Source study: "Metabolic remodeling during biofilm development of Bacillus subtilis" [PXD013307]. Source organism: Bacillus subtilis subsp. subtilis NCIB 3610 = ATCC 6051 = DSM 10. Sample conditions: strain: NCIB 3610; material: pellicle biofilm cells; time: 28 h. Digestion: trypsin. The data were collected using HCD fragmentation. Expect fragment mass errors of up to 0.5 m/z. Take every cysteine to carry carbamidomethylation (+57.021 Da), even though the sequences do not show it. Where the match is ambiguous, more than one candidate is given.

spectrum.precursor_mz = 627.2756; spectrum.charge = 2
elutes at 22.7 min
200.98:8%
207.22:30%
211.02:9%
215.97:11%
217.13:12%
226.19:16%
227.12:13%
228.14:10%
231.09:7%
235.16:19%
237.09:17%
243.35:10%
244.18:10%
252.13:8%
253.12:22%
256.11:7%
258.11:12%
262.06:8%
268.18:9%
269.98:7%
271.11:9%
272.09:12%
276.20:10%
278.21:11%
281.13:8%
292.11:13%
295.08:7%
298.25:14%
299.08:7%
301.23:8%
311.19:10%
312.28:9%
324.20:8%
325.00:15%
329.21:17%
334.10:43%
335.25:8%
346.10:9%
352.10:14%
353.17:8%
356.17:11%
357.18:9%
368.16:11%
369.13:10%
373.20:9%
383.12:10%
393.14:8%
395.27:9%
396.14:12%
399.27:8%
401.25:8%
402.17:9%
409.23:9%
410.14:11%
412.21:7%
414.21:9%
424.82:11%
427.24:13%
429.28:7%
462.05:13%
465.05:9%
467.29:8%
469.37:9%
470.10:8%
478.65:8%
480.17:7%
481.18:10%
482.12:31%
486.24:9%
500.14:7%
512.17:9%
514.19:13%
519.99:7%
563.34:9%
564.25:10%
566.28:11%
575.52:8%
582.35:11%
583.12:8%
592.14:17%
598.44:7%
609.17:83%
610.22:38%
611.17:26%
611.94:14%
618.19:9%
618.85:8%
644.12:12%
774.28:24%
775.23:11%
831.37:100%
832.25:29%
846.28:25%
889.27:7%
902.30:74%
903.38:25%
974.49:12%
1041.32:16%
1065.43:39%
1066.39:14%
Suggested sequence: STYAGYESGYR (confidence 99%)
PTMs: none; Elemental formula: C55H76N14O20; Calculated monoisotopic mass: 1252.5360 Da; Mass error: +0.5 ppm; Explained intensity: 31%; Cleavages seen: 6 of 10; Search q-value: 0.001; Protein: HTH-type transcriptional regulator AnsR (ansR, Q07683); Residues: 29-39; Protein's organism: Bacillus subtilis
Fragment matches: 324.20 is a3 | 334.10 is b3-18 | 352.10 is b3 | 480.17 is b5 | 482.12 is y4 | 611.17 is y5 | 618.19 is precursor-18^2 | 774.28 is y6 | 775.23 is y6 isotope | 831.37 is y7 | 832.25 is y7 isotope | 902.30 is y8 | 903.38 is y8 isotope | 1065.43 is y9 | 1066.39 is y9 isotope